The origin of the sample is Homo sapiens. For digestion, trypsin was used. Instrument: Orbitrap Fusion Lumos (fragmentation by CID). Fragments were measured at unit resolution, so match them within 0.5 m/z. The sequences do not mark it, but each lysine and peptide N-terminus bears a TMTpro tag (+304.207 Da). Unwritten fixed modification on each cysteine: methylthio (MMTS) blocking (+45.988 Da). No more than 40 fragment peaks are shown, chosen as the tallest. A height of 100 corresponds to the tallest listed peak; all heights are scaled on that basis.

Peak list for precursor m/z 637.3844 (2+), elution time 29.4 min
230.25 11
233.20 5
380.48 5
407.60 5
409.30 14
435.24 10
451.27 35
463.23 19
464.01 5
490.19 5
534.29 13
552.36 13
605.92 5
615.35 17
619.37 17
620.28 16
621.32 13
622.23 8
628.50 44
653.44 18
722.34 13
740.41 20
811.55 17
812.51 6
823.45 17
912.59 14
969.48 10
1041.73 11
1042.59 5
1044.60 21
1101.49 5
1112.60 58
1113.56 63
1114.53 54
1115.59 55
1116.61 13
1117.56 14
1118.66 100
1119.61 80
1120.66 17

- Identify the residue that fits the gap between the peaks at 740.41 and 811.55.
  They sit 71.14 apart, and that matches alanine (A) (residue mass 71.04).

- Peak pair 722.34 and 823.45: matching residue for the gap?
  The distance between the peaks is 101.11, which fits the residue mass of threonine (T), 101.05.

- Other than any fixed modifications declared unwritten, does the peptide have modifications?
  No, none to report.

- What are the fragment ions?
  y1 +K 451.27
y2 +T 552.36
y3 +T 653.44
y4 +S 740.41
y5 +A 811.55
y6 +T 912.59
b2 +GT 463.23
b3 +A 534.29
b5 +ST 722.34
b6 +T 823.45
a2 435.24
parent-18^2 628.50
y5 13C 812.51

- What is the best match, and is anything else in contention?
  GTASTTK
Assignment confidence: firm, 99%

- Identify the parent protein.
  Tyrosine-protein kinase transmembrane receptor ROR2 (ROR2, Q01974), residues 326 to 332.

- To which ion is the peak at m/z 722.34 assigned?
  m/z 722.34 = b5; the first 5 residues (GTAST), charge 1+.